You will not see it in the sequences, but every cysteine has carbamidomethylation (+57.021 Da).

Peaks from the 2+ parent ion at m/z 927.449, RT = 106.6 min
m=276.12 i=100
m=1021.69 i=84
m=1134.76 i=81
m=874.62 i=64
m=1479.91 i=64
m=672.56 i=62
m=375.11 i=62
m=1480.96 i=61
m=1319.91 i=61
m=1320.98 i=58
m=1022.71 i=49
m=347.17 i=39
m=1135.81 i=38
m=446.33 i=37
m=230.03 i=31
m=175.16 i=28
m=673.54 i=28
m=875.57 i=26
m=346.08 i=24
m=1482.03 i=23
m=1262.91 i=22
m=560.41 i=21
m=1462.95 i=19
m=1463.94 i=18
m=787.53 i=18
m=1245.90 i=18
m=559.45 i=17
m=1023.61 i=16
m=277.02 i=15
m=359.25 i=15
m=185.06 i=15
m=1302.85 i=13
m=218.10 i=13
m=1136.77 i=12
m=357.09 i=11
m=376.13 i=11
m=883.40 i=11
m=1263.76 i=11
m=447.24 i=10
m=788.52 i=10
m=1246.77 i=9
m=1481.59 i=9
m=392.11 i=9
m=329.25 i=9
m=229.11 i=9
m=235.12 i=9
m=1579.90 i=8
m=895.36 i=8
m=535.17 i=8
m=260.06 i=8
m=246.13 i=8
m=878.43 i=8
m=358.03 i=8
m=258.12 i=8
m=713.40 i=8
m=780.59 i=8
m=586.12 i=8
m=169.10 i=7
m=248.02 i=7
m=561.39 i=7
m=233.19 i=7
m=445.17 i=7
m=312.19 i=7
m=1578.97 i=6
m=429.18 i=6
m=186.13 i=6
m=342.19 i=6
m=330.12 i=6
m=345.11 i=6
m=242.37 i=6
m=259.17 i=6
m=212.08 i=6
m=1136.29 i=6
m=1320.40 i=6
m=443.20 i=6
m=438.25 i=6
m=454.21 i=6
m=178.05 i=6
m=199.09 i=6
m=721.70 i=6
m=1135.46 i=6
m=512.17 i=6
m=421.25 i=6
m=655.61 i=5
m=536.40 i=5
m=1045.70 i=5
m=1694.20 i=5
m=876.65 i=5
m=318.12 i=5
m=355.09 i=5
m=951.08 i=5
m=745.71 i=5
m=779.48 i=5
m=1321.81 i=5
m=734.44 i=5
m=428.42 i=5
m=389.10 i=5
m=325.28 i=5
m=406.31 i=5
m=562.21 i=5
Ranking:
- CDVCGQLFSDLLSLAR | 99%
Calculated mass: 1852.8812 Da
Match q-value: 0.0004
Order not shown by the fragments: C1-D2
Peak labels: 175.16 y1; 246.13 y2; 258.12 b2-H2O; 276.12 b2; 347.17 a3; 357.09 b3-H2O; 359.25 y3; 375.11 b3; 376.13 b3 M+1; 428.42 y4-H2O; 446.33 y4; 447.24 y4 M+1; 535.17 b4; 559.45 y5; 655.61 y6-NH3; 672.56 y6; 673.54 y6 M+1; 787.53 y7; 788.52 y7 M+1; 874.62 y8; 875.57 y8 M+1; 1021.69 y9; 1022.71 y9 M+1; 1134.76 y10; 1262.91 y11; 1263.76 y11 M+1; 1302.85 y12-NH3; 1319.91 y12; 1479.91 y13; 1480.96 y13 M+1; 1578.97 y14

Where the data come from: Protease used: trypsin. MS/MS fragmentation: HCD. Fragments were measured at unit resolution, so match them within 0.5 m/z.